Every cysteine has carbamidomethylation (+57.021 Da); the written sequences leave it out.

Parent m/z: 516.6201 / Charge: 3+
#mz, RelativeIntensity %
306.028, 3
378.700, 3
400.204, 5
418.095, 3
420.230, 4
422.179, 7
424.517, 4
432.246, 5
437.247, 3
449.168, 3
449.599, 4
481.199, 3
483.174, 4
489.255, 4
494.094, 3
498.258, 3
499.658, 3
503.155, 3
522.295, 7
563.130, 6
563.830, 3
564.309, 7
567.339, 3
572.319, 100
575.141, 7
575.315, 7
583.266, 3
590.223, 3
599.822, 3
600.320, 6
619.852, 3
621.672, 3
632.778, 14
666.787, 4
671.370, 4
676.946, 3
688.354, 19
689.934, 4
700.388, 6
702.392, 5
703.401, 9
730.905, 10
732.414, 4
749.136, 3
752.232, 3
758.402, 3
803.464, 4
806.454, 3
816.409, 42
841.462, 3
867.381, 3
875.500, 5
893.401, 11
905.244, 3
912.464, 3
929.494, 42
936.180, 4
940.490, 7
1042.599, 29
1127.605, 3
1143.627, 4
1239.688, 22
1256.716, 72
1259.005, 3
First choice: SGFITLLQNHYVR (0.99)
Modified residues: none; Molecular formula: C71H110N20O19; Error: +8.3 ppm; Explained intensity: 57%; Protein: Isoamyl acetate-hydrolyzing esterase 1 (AM587_10006427, W2MNL8); Position in protein: 30-42; Taxon: Phytophthora nicotianae; Precursor neutral mass: 1546.838 Da; Order not fixed by the main ion series: T5-L6, N9-H10, Y11-R13
Explained peaks: 420.230 y3-17, 437.247 y3, 572.319 y9^2, 619.852 y10-18^2, 688.354 y5, 702.392 y11^2, 730.905 y12^2, 816.409 y6, 912.464 y7-17, 929.494 y7, 1143.627 y9, 1239.688 y10-17, 1256.716 y10

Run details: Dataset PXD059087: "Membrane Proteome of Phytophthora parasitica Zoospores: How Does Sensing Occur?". Sample origin: Phytophthora nicotianae. Flagella and cell bodies separated, membrane proteins enriched (Mem-PER kit), SDS-PAGE gel bands trypsin-digested, C18 desalted; nanoElute C18 Aurora column, timsTOF Pro, positive DDA-PASEF, PEAKS label-free quantification. Conditions of this sample: material: zoospore flagella membrane fraction; time: zoospore stage; medium: V8 liquid medium, then 2% water agar for 7 days, zoospores released in water; extract: membrane-enriched (Mem-PER), SDS-PAGE gel band in-gel tryptic digest. The protease here was trypsin. MS used: timsTOF Pro.